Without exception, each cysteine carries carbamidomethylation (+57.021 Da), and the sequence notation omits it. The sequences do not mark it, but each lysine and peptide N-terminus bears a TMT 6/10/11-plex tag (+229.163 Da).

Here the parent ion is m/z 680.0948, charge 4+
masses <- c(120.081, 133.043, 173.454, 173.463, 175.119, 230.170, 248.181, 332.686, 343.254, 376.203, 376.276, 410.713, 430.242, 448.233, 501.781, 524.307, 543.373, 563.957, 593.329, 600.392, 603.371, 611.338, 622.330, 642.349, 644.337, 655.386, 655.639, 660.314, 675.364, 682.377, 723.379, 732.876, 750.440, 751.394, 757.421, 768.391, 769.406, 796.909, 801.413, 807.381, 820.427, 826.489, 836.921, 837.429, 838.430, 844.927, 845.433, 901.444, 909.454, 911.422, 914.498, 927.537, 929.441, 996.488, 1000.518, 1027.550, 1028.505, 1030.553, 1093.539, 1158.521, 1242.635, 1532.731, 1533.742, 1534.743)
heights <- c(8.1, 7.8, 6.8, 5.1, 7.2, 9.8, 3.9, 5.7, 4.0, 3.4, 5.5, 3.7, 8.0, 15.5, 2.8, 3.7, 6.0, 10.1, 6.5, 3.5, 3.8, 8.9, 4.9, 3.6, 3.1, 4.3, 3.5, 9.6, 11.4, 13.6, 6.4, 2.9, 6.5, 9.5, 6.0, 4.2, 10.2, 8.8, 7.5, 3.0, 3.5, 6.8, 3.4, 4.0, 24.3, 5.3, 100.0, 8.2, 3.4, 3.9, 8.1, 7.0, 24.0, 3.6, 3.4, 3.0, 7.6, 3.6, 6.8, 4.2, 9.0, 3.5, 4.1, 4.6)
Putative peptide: FFSASCVPGADKGQFPN(deam)LCR
Chance of being right: 0.99
PTMs: deamidation on N17; Elemental formula: C115[13C]8H187N29[15N]2O34S2; Precursor error: -0.2 ppm; Matched intensity: 59%; Bond coverage: 14 of 19; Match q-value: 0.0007; Organism: Homo sapiens; Measured neutral mass: 2716.350 Da
Assigned peaks:
- 120.081: imm. F
- 133.043: imm. C(cam)
- 175.119: y_1
- 230.170: intact tag
- 448.233: y_3
- 524.307: b_2
- 563.957: y_13+++
- 593.329: b_3-H2O
- 611.338: b_3
- 660.314: y_5
- 675.364: y_9++
- 682.377: b_4
- 732.876: y_10++
- 751.394: b_5-H2O
- 768.391: y_11++
- 769.406: b_5
- 796.909: y_12++
- 807.381: y_6
- 836.921: y_13-NH3++
- 837.429: y_13-NH3++ isotope
- 845.433: y_13++
- 901.444: a_6
- 911.422: b_6-H2O
- 929.441: b_6
- 1000.518: a_7
- 1028.505: b_7

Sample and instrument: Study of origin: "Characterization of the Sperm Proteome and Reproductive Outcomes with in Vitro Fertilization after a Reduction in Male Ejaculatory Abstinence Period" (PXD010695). Taxon: Homo sapiens. The sample: material: sperm from semen; clinical group: normal. The digestion used trypsin. The measurements used Orbitrap Fusion as the mass spectrometer and HCD for fragmentation.